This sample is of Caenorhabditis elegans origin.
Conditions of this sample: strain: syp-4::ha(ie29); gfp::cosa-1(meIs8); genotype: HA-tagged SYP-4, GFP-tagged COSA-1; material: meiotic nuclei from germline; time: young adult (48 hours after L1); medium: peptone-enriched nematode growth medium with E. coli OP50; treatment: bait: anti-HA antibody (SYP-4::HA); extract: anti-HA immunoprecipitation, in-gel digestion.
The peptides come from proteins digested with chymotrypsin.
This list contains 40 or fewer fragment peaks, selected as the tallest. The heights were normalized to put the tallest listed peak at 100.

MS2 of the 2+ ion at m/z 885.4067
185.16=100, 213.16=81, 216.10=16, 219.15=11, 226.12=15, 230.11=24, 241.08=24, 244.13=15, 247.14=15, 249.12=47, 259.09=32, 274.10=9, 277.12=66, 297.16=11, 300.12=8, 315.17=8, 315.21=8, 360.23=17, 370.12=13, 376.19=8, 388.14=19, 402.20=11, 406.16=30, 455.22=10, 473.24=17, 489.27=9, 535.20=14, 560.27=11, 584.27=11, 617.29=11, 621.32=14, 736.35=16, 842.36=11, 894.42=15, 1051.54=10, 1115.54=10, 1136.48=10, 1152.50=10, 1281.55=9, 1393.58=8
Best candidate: IVFEEEESADKASSQT
Estimated probability: 90%
Lower-ranked matches: none found
PTMs: none | Elemental formula: C74H116N18O32 | Calculated monoisotopic mass: 1768.8003 Da | Cleavages seen: 7 of 15 | Protein match: RRM domain-containing protein (sqd-1, Q4W5P0) | Protein's organism: Caenorhabditis elegans
Fragment ions:
185.16=100 (a2), 213.16=81 (b2), 216.10=16 (?), 219.15=11 (?), 226.12=15 (?), 230.11=24 (y2-H2O), 241.08=24 (?), 244.13=15 (?), 247.14=15 (?), 249.12=47 (?), 259.09=32 (?), 274.10=9 (SAD internal), 277.12=66 (?), 297.16=11 (?), 300.12=8 (?), 315.17=8 (ADK internal), 315.21=8 (?), 360.23=17 (b3), 370.12=13 (EEE-H2O internal), 376.19=8 (VFE internal), 388.14=19 (EEE internal), 402.20=11 (SADK internal), 406.16=30 (FEE internal), 455.22=10 (?), 473.24=17 (?), 489.27=9 (b4), 535.20=14 (FEEE internal), 560.27=11 (?), 584.27=11 (?), 617.29=11 (?), 621.32=14 (y6), 736.35=16 (y7), 842.36=11 (?), 894.42=15 (y9), 1051.54=10 (?), 1115.54=10 (?), 1136.48=10 (?), 1152.50=10 (y11), 1281.55=9 (y12), 1393.58=8 (?)